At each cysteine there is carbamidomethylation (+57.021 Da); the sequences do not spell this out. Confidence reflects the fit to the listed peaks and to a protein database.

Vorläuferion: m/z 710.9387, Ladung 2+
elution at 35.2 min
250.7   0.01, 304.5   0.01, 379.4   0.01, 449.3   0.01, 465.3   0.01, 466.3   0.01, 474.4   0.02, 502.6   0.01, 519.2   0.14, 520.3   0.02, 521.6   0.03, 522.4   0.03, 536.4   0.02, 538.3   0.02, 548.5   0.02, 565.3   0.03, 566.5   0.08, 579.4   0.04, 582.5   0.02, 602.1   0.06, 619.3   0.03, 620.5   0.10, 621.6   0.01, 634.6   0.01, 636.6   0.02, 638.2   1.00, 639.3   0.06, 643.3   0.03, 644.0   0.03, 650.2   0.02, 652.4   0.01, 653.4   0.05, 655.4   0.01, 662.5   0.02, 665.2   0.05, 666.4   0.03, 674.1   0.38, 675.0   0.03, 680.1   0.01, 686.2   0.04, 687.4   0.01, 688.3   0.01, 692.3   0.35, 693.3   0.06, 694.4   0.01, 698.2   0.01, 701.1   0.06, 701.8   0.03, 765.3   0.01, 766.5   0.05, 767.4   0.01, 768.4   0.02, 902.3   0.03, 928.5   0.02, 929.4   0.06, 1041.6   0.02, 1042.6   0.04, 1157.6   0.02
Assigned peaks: {"y4": 519.2, "y4 isotope": 520.3, "y9^2": 579.4, "b10^2": 620.5, "b5-NH3": 638.2, "b5-NH3 isotope": 639.3, "y10^2": 644.0, "y5": 653.4, "parent-H2O^2": 701.8, "y6": 766.5, "y6 isotope": 767.4, "b6": 768.4, "b7": 902.3, "y7": 929.4, "y8": 1042.6}
Likeliest peptide: K(+6)EDLYLK(+6)PIQR(+6)
ID confidence: secure
Precursor mass error: +3.1 ppm
Share of listed intensity explained: 50%
Cleavages seen: 8 of 10
Species: Mus musculus
Measured neutral mass: 1419.863 Da
Order taken from the database: P8-Q10

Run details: Species of origin: Mus musculus. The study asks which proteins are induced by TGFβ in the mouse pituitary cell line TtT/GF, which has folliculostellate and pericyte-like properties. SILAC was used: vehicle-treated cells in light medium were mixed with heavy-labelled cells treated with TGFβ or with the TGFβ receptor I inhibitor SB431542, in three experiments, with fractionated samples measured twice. Sample details: strain: TtT/GF; material: cultured cells; silac mix: vehicle (light) and SB431542 TGFβ receptor I inhibitor (heavy); fraction: fraction 20. Digestion protease: trypsin. Recorded on LTQ Orbitrap. MS2 resolution: low (0.5 m/z tolerance).